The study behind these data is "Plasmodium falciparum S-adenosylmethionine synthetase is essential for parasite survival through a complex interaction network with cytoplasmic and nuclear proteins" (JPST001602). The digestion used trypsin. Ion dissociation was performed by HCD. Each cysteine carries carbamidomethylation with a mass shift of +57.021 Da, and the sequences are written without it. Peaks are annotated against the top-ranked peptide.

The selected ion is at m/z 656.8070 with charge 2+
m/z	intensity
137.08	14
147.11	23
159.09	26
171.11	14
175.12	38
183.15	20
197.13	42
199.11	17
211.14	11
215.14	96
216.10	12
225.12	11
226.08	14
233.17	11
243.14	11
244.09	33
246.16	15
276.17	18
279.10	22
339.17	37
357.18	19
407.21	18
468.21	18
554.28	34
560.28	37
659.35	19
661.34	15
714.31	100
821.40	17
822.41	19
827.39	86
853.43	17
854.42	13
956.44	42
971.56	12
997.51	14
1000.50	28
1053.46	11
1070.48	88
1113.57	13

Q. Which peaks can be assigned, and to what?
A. {"175.12": "y1 +R", "276.17": "y2 +T", "407.21": "y3 +M", "554.28": "y4 +F", "714.31": "y5 +C", "827.39": "y6 +L", "956.44": "y7 +E", "1070.48": "y8 +N", "243.14": "b2 +EI", "357.18": "b3 +N", "1053.46": "y8-NH3", "225.12": "b2-H2O", "339.17": "b3-H2O", "468.21": "b4-H2O", "215.14": "a2", "216.10": "int. NE-CO", "226.08": "int. NE-H2O", "244.09": "int. NE"}

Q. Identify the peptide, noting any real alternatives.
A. EINELCFMTR
Confidence: 99%

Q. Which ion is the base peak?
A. The signal at m/z 714.31 corresponds to y5, namely the last 5 residues (CFMTR), charge 1+.

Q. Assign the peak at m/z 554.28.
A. The ion y4 accounts for m/z 554.28: the last 4 residues (FMTR), charge 1+.

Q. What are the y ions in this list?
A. y1, y2, y3, y4, y5, y6, y7 and y8.

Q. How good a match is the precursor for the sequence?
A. We calculate m/z 656.8048, so the error is +3.3 ppm.